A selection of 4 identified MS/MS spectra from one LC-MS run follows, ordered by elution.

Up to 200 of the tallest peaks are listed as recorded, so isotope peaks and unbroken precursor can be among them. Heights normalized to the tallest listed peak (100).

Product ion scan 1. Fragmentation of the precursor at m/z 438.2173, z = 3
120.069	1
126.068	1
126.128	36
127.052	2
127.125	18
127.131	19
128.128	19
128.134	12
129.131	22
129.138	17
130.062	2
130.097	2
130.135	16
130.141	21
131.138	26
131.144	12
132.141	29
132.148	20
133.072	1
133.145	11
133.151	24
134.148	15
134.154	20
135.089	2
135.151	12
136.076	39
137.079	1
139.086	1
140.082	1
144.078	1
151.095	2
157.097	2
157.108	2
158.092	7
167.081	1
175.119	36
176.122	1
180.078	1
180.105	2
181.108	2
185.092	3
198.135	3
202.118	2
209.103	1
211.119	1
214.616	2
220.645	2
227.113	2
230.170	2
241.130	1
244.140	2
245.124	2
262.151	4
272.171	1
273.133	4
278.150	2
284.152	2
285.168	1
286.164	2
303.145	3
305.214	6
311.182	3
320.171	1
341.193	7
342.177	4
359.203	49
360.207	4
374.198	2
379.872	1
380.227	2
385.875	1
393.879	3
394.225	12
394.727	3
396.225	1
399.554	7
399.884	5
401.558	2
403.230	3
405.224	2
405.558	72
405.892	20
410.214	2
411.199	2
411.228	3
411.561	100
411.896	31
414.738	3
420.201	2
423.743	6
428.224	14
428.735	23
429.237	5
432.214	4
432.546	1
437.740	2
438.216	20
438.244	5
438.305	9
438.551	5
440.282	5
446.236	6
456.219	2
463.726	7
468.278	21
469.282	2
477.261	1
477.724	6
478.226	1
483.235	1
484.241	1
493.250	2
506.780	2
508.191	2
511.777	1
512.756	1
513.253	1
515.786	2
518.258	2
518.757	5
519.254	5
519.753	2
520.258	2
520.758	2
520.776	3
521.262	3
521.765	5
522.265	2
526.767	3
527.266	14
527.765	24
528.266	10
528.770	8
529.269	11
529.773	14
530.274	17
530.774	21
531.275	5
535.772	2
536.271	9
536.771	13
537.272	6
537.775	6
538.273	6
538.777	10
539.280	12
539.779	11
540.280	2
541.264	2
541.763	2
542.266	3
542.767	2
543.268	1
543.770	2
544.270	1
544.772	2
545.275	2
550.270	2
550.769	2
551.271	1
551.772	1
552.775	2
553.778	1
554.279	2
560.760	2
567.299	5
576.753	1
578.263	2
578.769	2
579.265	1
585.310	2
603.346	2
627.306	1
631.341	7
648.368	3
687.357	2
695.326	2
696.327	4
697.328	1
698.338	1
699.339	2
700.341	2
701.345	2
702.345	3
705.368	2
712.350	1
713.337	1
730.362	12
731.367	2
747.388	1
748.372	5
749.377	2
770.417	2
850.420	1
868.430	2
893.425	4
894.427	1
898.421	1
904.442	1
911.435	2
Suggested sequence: (+304.21)-YYRS(+79.97)PSR
Match confidence: 0.99
Calculated mass: 1311.6297 Da; Order not fixed by the main ion series: none
Marked peaks: 175.119 y1, 262.151 y2, 359.203 y3, 180.105 y3^2, 468.278 b1, 631.341 b2, 394.225 b3^2, 477.724 b4^2, 157.108 y1-H2O, 158.092 y1-NH3, 244.140 y2-H2O, 245.124 y2-NH3, 341.193 y3-H2O, 342.177 y3-NH3, 428.224 y4-H3PO4, 508.191 y4-H2O, 214.616 y4-H3PO4^2, 747.388 y6-H3PO4, 374.198 y6-H3PO4^2, 770.417 b3-NH3, 428.735 b4-H3PO4^2, 477.261 b5-H3PO4^2, 520.776 b6-H3PO4^2, 560.760 b6-H2O^2, 440.282 a1, 603.346 a2, 405.558 precursor-H3PO4^3, 432.214 precursor-H2O^3, 438.216 precursor^3, 157.097 internal PS-CO, 167.081 internal PS-H2O, 185.092 internal PS, 320.171 internal YR, 136.076 imm. Y, 305.214 tag ion, 126.128 reporter ion, 127.125 reporter ion, 127.131 reporter ion, 128.128 reporter ion, 128.134 reporter ion, 129.131 reporter ion, 129.138 reporter ion, 130.135 reporter ion, 130.141 reporter ion, 131.138 reporter ion, 131.144 reporter ion, 132.141 reporter ion, 132.148 reporter ion, 133.145 reporter ion, 133.151 reporter ion, 134.148 reporter ion, 134.154 reporter ion, 135.151 reporter ion, 137.079 imm. Y M+1, 176.122 y1 M+1, 360.207 y3 M+1, 394.727 b3^2 M+1, 405.892 precursor-H3PO4^3 M+1, 429.237 b4-H3PO4^2 M+1, 432.546 precursor-H2O^3 M+1, 438.551 precursor^3 M+1, 469.282 b1 M+1, 478.226 b4^2 M+1

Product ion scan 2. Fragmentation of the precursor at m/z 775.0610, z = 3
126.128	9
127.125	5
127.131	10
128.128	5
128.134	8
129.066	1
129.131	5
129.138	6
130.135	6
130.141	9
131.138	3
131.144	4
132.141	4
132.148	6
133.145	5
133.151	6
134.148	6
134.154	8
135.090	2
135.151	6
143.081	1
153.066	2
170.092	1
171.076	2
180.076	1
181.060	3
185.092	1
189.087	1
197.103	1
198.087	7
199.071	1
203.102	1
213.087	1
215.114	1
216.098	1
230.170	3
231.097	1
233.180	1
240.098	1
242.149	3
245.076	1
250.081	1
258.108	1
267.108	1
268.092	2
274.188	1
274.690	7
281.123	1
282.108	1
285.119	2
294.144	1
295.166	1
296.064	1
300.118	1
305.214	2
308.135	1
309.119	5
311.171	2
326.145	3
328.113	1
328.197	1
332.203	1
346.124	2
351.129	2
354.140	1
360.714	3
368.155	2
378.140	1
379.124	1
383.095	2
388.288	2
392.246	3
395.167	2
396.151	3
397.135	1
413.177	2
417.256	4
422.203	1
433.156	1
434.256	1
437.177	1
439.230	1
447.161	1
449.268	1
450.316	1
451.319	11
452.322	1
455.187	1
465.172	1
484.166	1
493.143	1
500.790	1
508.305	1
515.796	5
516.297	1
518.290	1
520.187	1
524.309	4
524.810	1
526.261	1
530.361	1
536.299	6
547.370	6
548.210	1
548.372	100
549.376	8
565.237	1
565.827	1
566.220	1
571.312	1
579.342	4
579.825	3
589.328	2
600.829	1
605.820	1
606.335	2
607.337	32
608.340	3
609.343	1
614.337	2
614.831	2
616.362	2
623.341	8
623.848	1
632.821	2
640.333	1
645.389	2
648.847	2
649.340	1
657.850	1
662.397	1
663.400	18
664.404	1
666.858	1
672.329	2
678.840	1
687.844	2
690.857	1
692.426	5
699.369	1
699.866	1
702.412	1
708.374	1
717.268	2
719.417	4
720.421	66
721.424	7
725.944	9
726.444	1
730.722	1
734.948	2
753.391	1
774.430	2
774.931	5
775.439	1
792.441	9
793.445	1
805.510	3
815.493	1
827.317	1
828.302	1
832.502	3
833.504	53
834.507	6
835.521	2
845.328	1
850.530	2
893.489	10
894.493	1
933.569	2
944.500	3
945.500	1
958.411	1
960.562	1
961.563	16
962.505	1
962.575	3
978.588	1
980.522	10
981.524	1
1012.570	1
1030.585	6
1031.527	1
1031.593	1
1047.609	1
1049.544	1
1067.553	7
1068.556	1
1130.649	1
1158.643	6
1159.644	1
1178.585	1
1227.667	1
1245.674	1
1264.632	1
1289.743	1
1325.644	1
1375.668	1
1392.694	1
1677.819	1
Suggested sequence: (+304.21)-SGSALLQS(+79.97)QSSTEDPK(+304.21)
Match confidence: 0.99
Calculated mass: 2322.1601 Da; Order not fixed by the main ion series: S8-Q9
Marked peaks: 451.319 y1, 548.372 y2, 274.690 y2^2, 663.400 y3, 332.203 y3^2, 792.441 y4, 893.489 y5, 980.522 y6, 1067.553 y7, 392.246 b1, 449.268 b2, 536.299 b3, 607.337 b4, 720.421 b5, 833.504 b6, 961.563 b7, 530.361 y2-H2O, 645.389 y3-H2O, 774.430 y4-H2O, 962.505 y6-H2O, 1049.544 y7-H2O, 1178.585 y8-NH3, 1264.632 y9-H3PO4, 632.821 y9-H3PO4^2, 1392.694 y10-H3PO4, 753.391 y11-H3PO4^2, 518.290 b3-H2O, 589.328 b4-H2O, 702.412 b5-H2O, 815.493 b6-H2O, 1030.585 b8-H3PO4, 1158.643 b9-H3PO4, 1245.674 b10-H3PO4, 1325.644 b10-H2O, 1677.819 b14-H3PO4, 508.305 a3, 579.342 a4, 692.426 a5, 805.510 a6, 933.569 a7, 171.076 internal ST-H2O, 185.092 internal DP-CO, 189.087 internal ST, 198.087 internal QS-H2O, 203.102 internal TE-CO, 213.087 internal DP, 216.098 internal QS, 231.097 internal TE, 242.149 internal LQ, 245.076 internal ED, 296.064 internal QS(+79.97), 328.113 internal TED-H2O, 346.124 internal TED, 383.095 internal S(+79.97)QS, 433.156 internal STED, 305.214 tag ion, 126.128 reporter ion, 127.125 reporter ion, 127.131 reporter ion, 128.128 reporter ion, 128.134 reporter ion, 129.131 reporter ion, 129.138 reporter ion, 130.135 reporter ion, 130.141 reporter ion, 131.138 reporter ion, 131.144 reporter ion, 132.141 reporter ion, 132.148 reporter ion, 133.145 reporter ion, 133.151 reporter ion, 134.148 reporter ion, 134.154 reporter ion, 135.151 reporter ion, 452.322 y1 M+1, 549.376 y2 M+1, 608.340 b4 M+1, 609.343 b4 M+2, 664.404 y3 M+1, 721.424 b5 M+1, 775.439 y4-H2O M+1, 793.445 y4 M+1, 834.507 b6 M+1, 894.493 y5 M+1, 981.524 y6 M+1, 1031.593 b8-H3PO4 M+1, 1068.556 y7 M+1, 1159.644 b9-H3PO4 M+1

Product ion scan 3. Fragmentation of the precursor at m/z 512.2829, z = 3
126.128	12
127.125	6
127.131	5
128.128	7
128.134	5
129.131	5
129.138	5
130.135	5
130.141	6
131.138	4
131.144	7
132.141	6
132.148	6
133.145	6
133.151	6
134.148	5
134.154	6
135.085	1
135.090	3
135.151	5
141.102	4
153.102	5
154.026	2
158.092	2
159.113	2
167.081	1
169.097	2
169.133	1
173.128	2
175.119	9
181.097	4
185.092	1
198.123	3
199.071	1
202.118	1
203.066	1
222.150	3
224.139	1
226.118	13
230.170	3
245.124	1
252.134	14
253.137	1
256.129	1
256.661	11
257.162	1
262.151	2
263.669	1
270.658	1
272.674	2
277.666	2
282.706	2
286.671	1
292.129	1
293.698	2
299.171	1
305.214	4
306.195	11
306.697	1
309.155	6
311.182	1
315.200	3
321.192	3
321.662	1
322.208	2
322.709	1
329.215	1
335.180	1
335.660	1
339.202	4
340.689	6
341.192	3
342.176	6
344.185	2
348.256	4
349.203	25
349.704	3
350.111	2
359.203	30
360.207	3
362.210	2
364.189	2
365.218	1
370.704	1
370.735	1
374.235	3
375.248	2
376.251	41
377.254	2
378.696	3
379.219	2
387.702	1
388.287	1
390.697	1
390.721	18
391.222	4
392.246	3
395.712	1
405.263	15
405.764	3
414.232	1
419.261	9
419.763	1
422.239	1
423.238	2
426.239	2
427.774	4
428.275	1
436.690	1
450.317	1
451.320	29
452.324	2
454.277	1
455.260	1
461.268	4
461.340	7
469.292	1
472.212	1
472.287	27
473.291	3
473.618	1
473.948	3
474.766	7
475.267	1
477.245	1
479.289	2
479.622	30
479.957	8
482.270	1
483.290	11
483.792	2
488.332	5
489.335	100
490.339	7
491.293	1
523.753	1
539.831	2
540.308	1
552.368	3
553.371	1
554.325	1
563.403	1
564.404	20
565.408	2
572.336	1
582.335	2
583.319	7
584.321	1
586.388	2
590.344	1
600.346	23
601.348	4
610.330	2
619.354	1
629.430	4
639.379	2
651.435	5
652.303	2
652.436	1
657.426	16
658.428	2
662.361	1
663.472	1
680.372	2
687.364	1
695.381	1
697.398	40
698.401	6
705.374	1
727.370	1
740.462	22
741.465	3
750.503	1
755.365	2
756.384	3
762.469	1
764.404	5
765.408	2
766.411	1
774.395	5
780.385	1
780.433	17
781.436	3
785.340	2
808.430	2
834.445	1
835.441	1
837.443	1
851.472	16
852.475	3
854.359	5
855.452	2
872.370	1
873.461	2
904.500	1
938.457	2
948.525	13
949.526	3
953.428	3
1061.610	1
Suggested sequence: (+304.21)-ALPAT(+79.97)PQLPSR
Match confidence: 0.99
Calculated mass: 1533.8241 Da; Order not fixed by the main ion series: none
Marked peaks: 175.119 y1, 262.151 y2, 359.203 y3, 472.287 y4, 600.346 y5, 697.398 y6, 349.203 y6^2, 523.753 y9^2, 376.251 b1, 489.335 b2, 586.388 b3, 657.426 b4, 158.092 y1-NH3, 245.124 y2-NH3, 341.192 y3-H2O, 342.176 y3-NH3, 454.277 y4-H2O, 455.260 y4-NH3, 582.335 y5-H2O, 583.319 y5-NH3, 680.372 y6-NH3, 340.689 y6-NH3^2, 780.433 y7-H3PO4, 390.721 y7-H3PO4^2, 851.472 y8-H3PO4, 426.239 y8-H3PO4^2, 948.525 y9-H3PO4, 474.766 y9-H3PO4^2, 1061.610 y10-H3PO4, 740.462 b5-H3PO4, 348.256 a1, 461.340 a2, 629.430 a4, 479.622 precursor-H3PO4^3, 141.102 internal PA-CO, 167.081 internal PS-H2O, 169.097 internal PA, 185.092 internal PS, 198.123 internal PQ-CO, 226.118 internal PQ, 339.202 internal PQL, 350.111 internal PAT(+79.97), 305.214 tag ion, 126.128 reporter ion, 127.125 reporter ion, 127.131 reporter ion, 128.128 reporter ion, 128.134 reporter ion, 129.131 reporter ion, 129.138 reporter ion, 130.135 reporter ion, 130.141 reporter ion, 131.138 reporter ion, 131.144 reporter ion, 132.141 reporter ion, 132.148 reporter ion, 133.145 reporter ion, 133.151 reporter ion, 134.148 reporter ion, 134.154 reporter ion, 135.151 reporter ion, 349.704 y6^2 M+1, 360.207 y3 M+1, 377.254 b1 M+1, 391.222 y7-H3PO4^2 M+1, 473.291 y4 M+1, 475.267 y9-H3PO4^2 M+1, 479.957 precursor-H3PO4^3 M+1, 490.339 b2 M+1, 584.321 y5-NH3 M+1, 601.348 y5 M+1, 658.428 b4 M+1, 698.401 y6 M+1, 741.465 b5-H3PO4 M+1, 781.436 y7-H3PO4 M+1, 852.475 y8-H3PO4 M+1, 949.526 y9-H3PO4 M+1

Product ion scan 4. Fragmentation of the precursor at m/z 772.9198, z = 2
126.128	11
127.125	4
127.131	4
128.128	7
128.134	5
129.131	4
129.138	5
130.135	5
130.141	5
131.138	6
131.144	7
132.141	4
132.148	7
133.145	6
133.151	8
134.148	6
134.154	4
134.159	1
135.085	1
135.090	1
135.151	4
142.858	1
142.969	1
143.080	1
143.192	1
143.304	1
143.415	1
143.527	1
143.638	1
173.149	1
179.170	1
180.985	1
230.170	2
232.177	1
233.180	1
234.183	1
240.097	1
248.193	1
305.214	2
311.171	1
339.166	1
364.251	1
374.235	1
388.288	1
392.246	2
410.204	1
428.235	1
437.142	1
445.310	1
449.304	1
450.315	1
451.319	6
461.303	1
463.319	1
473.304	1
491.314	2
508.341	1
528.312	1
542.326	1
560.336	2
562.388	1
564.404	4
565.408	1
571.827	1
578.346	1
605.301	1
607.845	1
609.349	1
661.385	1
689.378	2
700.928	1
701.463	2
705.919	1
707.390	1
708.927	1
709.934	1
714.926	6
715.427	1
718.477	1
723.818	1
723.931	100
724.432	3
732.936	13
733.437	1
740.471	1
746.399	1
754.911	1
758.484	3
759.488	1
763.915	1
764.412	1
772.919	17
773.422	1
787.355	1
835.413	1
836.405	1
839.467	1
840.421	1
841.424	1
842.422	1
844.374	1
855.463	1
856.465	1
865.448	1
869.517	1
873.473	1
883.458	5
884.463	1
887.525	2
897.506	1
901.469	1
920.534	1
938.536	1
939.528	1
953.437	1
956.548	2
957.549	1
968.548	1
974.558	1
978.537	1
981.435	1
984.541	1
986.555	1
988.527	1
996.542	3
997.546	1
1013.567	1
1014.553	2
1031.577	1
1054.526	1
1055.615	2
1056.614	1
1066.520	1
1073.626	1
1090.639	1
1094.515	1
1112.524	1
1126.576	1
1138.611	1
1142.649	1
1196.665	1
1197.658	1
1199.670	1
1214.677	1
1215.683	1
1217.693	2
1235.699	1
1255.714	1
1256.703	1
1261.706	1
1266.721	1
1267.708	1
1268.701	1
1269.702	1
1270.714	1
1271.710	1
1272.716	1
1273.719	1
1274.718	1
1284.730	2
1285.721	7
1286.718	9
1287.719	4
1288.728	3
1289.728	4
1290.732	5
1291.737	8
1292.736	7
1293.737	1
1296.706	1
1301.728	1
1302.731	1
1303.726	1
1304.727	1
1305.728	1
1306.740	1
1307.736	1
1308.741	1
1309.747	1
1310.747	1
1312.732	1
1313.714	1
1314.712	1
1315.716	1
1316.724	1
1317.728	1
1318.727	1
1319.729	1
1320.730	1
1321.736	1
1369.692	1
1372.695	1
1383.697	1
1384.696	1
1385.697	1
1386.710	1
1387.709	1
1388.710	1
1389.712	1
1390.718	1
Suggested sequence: (+304.21)-SVS(+79.97)EGHLK(+304.21)
Match confidence: 0.99
Calculated mass: 1543.8257 Da; Order not fixed by the main ion series: none
Marked peaks: 451.319 y1, 564.404 y2, 701.463 y3, 758.484 y4, 887.525 y5, 1054.526 y6, 392.246 b1, 491.314 b2, 787.355 b4, 844.374 b5, 981.435 b6, 1094.515 b7, 740.471 y4-H2O, 869.517 y5-H2O, 956.548 y6-H3PO4, 1055.615 y7-H3PO4, 528.312 y7-H3PO4^2, 473.304 b2-H2O, 560.336 b3-H3PO4, 689.378 b4-H3PO4, 746.399 b5-H3PO4, 883.458 b6-H3PO4, 996.542 b7-H3PO4, 364.251 a1, 463.319 a2, 953.437 a6, 1066.520 a7, 723.931 precursor-H3PO4^2, 763.915 precursor-H2O^2, 772.919 precursor^2, 305.214 tag ion, 126.128 reporter ion, 127.125 reporter ion, 127.131 reporter ion, 128.128 reporter ion, 128.134 reporter ion, 129.131 reporter ion, 129.138 reporter ion, 130.135 reporter ion, 130.141 reporter ion, 131.138 reporter ion, 131.144 reporter ion, 132.141 reporter ion, 132.148 reporter ion, 133.145 reporter ion, 133.151 reporter ion, 134.148 reporter ion, 134.154 reporter ion, 134.159 reporter ion, 135.151 reporter ion, 565.408 y2 M+1, 724.432 precursor-H3PO4^2 M+1, 759.488 y4 M+1, 764.412 precursor-H2O^2 M+1, 773.422 precursor^2 M+1, 884.463 b6-H3PO4 M+1, 957.549 y6-H3PO4 M+1, 997.546 b7-H3PO4 M+1, 1056.614 y7-H3PO4 M+1

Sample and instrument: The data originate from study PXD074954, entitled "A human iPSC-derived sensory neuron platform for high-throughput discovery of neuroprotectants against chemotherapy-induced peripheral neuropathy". Sample: Homo sapiens. SDS lysis, reduction/alkylation, methanol/chloroform precipitation, Lys-C/trypsin digestion, Fe-NTA phosphopeptide enrichment, TMTpro 18plex labelling, high-pH reversed-phase fractionation into 24 fractions, LC-MS/MS on Orbitrap Ascend. Sample conditions: run type: fraction series; extract: Fe-NTA phosphopeptide enrichment; fraction: 18. The proteins underwent trypsin digestion. Spectra from Orbitrap Ascend, fragmentation method HCD.